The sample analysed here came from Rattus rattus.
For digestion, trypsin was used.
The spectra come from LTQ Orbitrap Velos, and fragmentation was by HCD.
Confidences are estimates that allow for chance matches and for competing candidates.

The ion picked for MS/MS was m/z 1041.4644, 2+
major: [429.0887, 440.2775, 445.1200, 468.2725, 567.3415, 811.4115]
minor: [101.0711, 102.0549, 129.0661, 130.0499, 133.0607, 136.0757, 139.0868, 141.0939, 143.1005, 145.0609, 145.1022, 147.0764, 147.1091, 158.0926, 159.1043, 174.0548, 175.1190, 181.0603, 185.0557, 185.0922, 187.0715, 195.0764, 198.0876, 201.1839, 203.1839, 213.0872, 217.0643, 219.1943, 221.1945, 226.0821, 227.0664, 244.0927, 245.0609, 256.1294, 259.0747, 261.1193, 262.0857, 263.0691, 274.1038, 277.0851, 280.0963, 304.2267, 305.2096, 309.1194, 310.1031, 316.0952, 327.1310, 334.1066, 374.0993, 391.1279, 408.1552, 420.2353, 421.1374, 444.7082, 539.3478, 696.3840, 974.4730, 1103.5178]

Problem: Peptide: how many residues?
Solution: Length: 15 residues.

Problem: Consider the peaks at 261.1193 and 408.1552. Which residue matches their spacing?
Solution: The step is 147.0359; methionine (M) with oxidation has residue mass 147.0354 and matches it.

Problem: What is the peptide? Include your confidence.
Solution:
#1 [+304.2054]-YVEDYEQGLSGEM[+15.9949]NQ (prob. 99%)

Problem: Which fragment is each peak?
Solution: 147.0764: y1, 261.1193: y2, 408.1552: y3, 468.2725: b1, 567.3415: b2, 696.3840: b3, 811.4115: b4, 974.4730: b5, 1103.5178: b6, 129.0661: y1-H2O, 130.0499: y1-NH3, 244.0927: y2-NH3, 391.1279: y3-NH3, 440.2775: a1, 539.3478: a2, 274.1038: int SGE, 316.0952: int GEM[+15.9949]-H2O, 334.1066: int GEM[+15.9949], 421.1374: int SGEM[+15.9949], 101.0711: imm. Q, 102.0549: imm. E, 136.0757: imm. Y, 305.2096: tag ion

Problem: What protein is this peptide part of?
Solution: P2X purinoceptor 4 (P2rx4, P51577, Rattus norvegicus), residues 374 to 388.